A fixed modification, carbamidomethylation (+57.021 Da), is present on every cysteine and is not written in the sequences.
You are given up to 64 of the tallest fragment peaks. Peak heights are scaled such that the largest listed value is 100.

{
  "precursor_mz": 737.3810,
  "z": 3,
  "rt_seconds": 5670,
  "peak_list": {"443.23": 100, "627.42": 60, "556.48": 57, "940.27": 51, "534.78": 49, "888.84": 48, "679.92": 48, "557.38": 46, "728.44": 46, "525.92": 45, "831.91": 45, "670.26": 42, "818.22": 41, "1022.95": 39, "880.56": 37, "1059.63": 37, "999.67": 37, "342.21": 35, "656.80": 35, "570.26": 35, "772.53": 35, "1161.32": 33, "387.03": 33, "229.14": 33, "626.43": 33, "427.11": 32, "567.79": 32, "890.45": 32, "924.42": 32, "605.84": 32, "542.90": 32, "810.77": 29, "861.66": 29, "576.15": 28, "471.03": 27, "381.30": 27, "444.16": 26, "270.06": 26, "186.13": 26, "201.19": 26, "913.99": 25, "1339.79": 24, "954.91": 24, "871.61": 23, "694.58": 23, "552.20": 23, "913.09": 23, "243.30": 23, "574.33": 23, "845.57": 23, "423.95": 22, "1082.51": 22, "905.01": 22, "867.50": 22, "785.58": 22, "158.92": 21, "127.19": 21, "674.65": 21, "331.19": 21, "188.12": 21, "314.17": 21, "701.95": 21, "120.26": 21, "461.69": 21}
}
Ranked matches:
#1 [+43.0058]-GKPASDQLDLAAEMLALPGNR, very weak
Neutral mass: 2209.121 Da
Matched peaks: 443.23 is y4; 556.48 is y5; 627.42 is y6; 314.17 is y6++; 871.61 is y8; 229.14 is b2; 534.78 is b10++; 570.26 is b11++; 605.84 is b12++; 1339.79 is b13; 670.26 is b13++; 201.19 is a2; 444.16 is y4 isotope

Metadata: Taxon: Methylorubrum extorquens PA1. Sample conditions: strain: PA1; material: bacterial cells. The digestion used trypsin. Fragmentation by HCD; spectra measured on Orbitrap Fusion. Fragments were measured at unit resolution, so match them within 0.5 m/z.